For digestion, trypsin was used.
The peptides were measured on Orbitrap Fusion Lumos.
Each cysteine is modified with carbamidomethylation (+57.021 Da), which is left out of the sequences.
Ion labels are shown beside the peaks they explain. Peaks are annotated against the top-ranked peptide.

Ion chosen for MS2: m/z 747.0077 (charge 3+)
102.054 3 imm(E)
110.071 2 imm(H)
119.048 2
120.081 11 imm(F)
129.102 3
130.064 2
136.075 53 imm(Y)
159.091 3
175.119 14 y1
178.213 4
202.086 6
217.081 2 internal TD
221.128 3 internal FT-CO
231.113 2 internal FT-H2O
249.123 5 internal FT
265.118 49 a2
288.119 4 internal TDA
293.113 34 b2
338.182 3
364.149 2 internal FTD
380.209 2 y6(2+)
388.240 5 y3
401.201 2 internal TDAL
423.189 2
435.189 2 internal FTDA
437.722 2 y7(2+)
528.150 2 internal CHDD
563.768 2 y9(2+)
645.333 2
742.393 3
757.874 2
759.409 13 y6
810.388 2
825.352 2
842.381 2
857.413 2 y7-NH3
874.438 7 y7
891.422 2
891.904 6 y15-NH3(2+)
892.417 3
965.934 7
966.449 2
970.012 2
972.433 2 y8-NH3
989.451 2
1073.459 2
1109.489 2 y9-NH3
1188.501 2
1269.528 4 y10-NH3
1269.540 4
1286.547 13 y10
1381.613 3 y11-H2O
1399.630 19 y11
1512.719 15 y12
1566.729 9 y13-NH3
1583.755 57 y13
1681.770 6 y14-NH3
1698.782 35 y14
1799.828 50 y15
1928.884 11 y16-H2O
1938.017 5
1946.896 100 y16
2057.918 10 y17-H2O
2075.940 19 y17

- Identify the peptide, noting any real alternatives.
  #1 YEFTDALLCHDDELEGRR 99%